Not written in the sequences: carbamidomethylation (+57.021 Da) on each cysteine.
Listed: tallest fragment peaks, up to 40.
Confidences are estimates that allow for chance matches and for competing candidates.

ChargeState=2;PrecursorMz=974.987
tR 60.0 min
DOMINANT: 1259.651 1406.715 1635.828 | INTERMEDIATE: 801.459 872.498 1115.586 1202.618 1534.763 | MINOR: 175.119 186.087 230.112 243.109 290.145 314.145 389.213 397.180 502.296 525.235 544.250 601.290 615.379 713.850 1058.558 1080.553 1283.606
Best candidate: NAGATQFGSGWAWLLVDR
Estimated confidence: 99%
Next best: none in contention
Mods: none
Chemical formula: C89H129N25O25
Matched intensity: 97%
Bonds covered: 16 of 17
Precursor neutral mass: 1947.959 Da
Order taken from the database: N1-A2
Fragment annotation:
1406.715: y12+
1259.651: y11+
1635.828: y14+
1534.763: y13+
1115.586: y9+
1202.618: y10+
872.498: y7+
801.459: y6+
502.296: y4+
1058.558: y8+
615.379: y5+
243.109: b3+
186.087: b2+
389.213: y3+
175.119: y1+
314.145: b4+
397.180: b5-H2O+
290.145: y2+
230.112: internal TQ
525.235: b6-H2O+

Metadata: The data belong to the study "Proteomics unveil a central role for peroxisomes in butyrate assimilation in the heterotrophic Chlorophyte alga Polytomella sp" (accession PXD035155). Species sampled: Polytomella sp. SAG 198.80. Proteolytic enzyme: trypsin. Data were collected on Q Exactive HF.